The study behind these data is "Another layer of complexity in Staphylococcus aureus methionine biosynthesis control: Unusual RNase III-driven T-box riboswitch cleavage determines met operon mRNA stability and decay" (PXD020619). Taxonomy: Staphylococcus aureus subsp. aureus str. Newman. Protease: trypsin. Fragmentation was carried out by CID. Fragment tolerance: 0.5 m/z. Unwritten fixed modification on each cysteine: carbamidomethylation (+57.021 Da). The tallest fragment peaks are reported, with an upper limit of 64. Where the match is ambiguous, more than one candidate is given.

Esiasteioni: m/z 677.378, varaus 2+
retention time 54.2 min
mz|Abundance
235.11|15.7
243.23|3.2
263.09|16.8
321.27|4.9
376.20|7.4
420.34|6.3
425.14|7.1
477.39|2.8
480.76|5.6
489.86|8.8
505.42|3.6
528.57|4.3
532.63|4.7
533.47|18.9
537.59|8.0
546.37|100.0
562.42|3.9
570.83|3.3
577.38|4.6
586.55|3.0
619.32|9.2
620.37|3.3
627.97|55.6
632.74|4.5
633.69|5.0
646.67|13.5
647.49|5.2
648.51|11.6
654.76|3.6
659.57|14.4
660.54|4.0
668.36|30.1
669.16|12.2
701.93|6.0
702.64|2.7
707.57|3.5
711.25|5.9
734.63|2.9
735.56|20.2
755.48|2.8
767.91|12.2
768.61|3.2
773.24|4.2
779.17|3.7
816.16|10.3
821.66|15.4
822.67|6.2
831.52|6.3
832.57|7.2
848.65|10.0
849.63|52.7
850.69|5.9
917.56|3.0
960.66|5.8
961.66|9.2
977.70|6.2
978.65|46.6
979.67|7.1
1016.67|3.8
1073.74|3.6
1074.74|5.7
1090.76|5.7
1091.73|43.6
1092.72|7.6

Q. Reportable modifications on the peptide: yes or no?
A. Yes, list a heavy SILAC label on K10 and a heavy SILAC label on R11.

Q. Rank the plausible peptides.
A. VYLENSDLVK(+8)R(+10) [confident, 99%]

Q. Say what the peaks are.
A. {"a2+": 235.11, "b2+": 263.09, "y2+": 321.27, "y3+": 420.34, "a4+": 477.39, "y8++": 489.86, "b4+": 505.42, "y4+": 533.47, "y9++": 546.37, "b5+": 619.32, "b5+ isotope": 620.37, "y10++": 627.97, "y5+": 648.51, "p-H2O++": 668.36, "y6+": 735.56, "y7-H2O+": 831.52, "y7-NH3+": 832.57, "y7+": 849.63, "y7+ isotope": 850.69, "b8-NH3+": 917.56, "y8-H2O+": 960.66, "y8-NH3+": 961.66, "y8+": 978.65, "y8+ isotope": 979.67, "b9-NH3+": 1016.67, "y9-H2O+": 1073.74, "y9-NH3+": 1074.74, "y9+": 1091.73, "y9+ isotope": 1092.72}

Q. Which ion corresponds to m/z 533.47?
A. You are looking at y4+ at m/z 533.47, which corresponds to the last 4 residues (LVKR), charge 1+.

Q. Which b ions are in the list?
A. b2, b4 and b5.